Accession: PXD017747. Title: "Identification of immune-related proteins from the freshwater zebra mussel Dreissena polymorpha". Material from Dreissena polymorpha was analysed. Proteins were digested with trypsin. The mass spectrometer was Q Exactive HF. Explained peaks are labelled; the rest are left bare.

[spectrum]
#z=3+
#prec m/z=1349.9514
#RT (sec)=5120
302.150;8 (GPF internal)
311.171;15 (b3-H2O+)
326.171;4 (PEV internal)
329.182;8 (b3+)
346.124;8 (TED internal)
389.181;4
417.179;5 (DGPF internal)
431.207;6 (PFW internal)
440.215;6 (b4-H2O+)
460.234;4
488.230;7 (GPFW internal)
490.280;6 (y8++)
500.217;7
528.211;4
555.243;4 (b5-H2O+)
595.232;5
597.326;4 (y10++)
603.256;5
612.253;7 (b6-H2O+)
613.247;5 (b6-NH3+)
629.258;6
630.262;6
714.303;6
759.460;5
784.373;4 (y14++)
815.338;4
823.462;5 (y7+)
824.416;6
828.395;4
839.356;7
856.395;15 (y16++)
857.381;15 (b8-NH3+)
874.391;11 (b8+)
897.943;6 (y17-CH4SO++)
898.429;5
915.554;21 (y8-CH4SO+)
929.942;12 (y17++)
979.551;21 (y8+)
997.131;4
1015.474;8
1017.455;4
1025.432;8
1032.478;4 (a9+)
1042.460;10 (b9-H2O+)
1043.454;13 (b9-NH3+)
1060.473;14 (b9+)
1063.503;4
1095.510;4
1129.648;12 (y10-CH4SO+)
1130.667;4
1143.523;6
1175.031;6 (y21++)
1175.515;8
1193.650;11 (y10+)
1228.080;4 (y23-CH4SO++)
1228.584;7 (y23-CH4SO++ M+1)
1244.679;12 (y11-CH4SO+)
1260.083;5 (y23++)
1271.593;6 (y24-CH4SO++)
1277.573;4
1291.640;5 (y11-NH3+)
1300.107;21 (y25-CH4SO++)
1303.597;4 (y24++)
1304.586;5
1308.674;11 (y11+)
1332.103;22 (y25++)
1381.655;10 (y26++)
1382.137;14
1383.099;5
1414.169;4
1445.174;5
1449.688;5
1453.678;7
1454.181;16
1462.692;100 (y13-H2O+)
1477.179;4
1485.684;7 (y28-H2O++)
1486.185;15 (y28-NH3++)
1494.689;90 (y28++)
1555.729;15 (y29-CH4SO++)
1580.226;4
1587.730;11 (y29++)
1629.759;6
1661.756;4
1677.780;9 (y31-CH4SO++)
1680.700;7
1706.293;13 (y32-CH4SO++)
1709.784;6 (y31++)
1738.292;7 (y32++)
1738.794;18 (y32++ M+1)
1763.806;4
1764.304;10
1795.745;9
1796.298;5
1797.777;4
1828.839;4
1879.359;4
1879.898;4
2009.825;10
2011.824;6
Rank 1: NLTEDGPFWPEVGSGIC(cam)C(cam)GIFGSSGDDVDRLGFAM(ox)LR
Confidence in the match: 90%
Modified residues: carbamidomethylation on C17, carbamidomethylation on C18 and oxidation on M35 | Chemical formula: C175H263N47O58S3 | Calculated monoisotopic mass: 4046.8237 Da | Precursor error: +2.1 ppm | Matched intensity: 71% | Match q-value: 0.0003 | Neutral mass: 4046.832 Da | Residues whose order the peaks leave open: N1-T3, E4-D5, P7-F8, P10-E11, G15-I16, C17-I20, G22-S23, S24-D26, V28-D29, L31-R37